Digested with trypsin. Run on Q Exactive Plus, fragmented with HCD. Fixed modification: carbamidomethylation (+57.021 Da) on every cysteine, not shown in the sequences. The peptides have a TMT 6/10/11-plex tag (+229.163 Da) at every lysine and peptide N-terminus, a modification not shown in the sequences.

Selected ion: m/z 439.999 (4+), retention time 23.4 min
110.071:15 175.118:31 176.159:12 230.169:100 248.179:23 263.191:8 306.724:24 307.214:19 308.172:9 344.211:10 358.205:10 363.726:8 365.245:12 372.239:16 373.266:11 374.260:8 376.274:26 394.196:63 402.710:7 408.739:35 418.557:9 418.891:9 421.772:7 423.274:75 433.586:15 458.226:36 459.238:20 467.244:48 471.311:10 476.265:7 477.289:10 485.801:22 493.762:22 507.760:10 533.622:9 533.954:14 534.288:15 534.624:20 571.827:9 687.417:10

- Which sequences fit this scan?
  NDRGDQVPNRK
Match confidence: firm, 99%
Other candidates: -

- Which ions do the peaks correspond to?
  230.169 -> tag ion; 308.172 -> b3^2+; 344.211 -> b1; 363.726 -> y4-NH3^2+; 372.239 -> y4^2+; 376.274 -> y1; 394.196 -> b5^2+; 421.772 -> y5^2+; 433.586 -> y9^3+; 458.226 -> b6^2+; 459.238 -> b2; 477.289 -> y6-NH3^2+; 485.801 -> y6^2+; 507.760 -> b7^2+; 571.827 -> y8^2+